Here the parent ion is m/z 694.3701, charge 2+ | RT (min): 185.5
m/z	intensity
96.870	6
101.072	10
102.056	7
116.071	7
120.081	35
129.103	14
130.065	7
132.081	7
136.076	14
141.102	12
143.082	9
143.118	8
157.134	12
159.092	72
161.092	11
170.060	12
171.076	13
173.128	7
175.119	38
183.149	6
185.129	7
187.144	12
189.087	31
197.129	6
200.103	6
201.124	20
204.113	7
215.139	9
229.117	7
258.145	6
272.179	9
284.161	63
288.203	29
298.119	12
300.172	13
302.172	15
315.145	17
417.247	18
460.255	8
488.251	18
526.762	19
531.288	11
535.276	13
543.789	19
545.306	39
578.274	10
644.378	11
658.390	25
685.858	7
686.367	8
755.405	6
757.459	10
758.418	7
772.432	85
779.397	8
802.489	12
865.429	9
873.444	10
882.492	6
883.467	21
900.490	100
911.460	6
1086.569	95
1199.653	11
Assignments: 175.119 y1 | 288.203 y2 | 417.247 y3 | 545.306 y4 | 658.390 y5 | 772.432 y6 | 900.490 y7 | 1086.569 y8 | 543.789 y8^2 | 1199.653 y9 | 189.087 b2 | 302.172 b3 | 488.251 b4 | 755.405 y6-NH3 | 883.467 y7-NH3 | 535.276 y8-NH3^2 | 171.076 b2-H2O | 284.161 b3-H2O | 161.092 a2 | 460.255 a4 | 685.858 parent-NH3^2 | 187.144 int. TI-CO | 197.129 int. TI-H2O | 215.139 int. TI | 300.172 int. IW | 315.145 int. WQ | 101.072 imm. Q | 102.056 imm. E | 159.092 imm. W
What it could be:
1. STIWQNIQELR (prob. 99%)
Modified residues: none | Precursor error: +0.1 ppm | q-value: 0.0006 | Order not fixed by the main ion series: S1-T2

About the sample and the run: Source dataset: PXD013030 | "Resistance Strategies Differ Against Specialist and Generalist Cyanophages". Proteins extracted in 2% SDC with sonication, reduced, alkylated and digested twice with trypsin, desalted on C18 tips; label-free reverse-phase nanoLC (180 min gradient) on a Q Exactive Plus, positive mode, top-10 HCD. Recorded for this sample: organism: Synechococcus; treatment: cyanophage infection. Peptides were produced with trypsin as the protease. Note that fragmentation was by HCD.